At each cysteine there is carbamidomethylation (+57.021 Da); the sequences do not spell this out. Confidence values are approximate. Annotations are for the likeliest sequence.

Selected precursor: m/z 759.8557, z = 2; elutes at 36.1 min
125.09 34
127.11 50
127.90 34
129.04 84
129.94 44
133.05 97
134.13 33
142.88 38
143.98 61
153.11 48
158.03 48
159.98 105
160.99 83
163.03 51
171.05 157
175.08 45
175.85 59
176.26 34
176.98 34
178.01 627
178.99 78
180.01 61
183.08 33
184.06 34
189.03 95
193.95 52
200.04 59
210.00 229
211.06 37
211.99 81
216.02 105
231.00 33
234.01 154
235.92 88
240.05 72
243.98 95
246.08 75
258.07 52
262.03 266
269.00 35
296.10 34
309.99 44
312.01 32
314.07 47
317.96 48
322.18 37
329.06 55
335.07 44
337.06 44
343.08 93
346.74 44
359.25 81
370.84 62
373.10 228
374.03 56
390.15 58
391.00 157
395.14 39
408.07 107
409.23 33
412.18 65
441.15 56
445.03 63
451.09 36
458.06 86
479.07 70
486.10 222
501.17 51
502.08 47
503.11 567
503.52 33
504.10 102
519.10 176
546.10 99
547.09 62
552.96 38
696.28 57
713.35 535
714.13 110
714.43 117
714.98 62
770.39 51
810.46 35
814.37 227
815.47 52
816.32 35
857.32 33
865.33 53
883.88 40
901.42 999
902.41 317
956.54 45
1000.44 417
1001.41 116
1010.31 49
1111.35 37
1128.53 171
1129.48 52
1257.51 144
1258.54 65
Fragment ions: 133.05 [a1], 158.03 [y1-NH3], 175.08 [y1], 234.01 [a2], 243.98 [b2-H2O], 262.03 [b2], 335.07 [y2], 373.10 [b3-H2O], 374.03 [b3-H2O 13C], 391.00 [b3], 486.10 [y4-NH3], 503.11 [y4], 519.10 [b4], 696.28 [y6-NH3], 713.35 [y6], 814.37 [y7], 815.47 [y7 13C], 901.42 [y8], 902.41 [y8 13C], 1000.44 [y9], 1001.41 [y9 13C], 1128.53 [y10], 1129.48 [y10 13C], 1257.51 [y11], 1258.54 [y11 13C]
Peptide candidates:
1) CTEQVSTPIPACR (confident)
Mass error: +0.1 ppm
Matched intensity: 51%
Bonds covered: 9 of 12
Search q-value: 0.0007
Neutral mass: 1517.697 Da
Order not shown by the fragments: C1-T2, P8-I9, P10-A11

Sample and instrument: Digestion: trypsin. Frag. method: HCD. Fragments were measured at unit resolution, so match them within 0.5 m/z.